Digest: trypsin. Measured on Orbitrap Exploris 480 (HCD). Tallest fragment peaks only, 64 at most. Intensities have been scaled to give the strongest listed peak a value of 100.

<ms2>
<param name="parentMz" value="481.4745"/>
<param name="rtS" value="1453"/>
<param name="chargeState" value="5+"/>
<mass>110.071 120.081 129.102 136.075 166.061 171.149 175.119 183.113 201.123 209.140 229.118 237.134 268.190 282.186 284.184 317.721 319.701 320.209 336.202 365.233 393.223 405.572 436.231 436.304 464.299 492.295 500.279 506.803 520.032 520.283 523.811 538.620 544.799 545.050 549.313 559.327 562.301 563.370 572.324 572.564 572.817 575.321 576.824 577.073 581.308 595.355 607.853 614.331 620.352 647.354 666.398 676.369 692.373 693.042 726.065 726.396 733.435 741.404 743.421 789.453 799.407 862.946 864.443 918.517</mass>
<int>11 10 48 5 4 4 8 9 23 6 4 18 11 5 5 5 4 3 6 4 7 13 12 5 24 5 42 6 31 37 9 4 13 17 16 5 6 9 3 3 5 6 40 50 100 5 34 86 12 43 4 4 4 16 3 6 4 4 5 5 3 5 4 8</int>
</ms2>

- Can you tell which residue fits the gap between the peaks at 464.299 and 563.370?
  Gap: 99.071 | Match: valine (V) | Residue mass: 99.068

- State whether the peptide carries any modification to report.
  No modification to report.

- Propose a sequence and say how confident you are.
  #1 VKVHVVGADGTGRDRIPAWITR	secure

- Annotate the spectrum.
  y16+++	581.308
y17+++	614.331
y18+++	647.354
y13+++	500.279
b4	464.299
internal-VH	237.134
y19+++	693.042
immonium H	110.071
b5	563.370
y1	175.119
internal-HVVG	393.223
y6-NH3	726.396
y15+++	562.301
internal-VHV	336.202
internal-VH-CO	209.140
y8++	506.803
y6	743.421
y16-NH3++	862.946
b5++	282.186
a4	436.304
internal-KVH	365.233
y14+++	538.620
y13-NH3++	741.404
y20+++	726.065

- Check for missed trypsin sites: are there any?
  3 found, after K2, R13 and R15.

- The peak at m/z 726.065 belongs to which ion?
  The peak at m/z 726.065 comes from y20+++, that is, the last 20 residues (VHVVGADGTGRDRIPAWITR), charge 3+.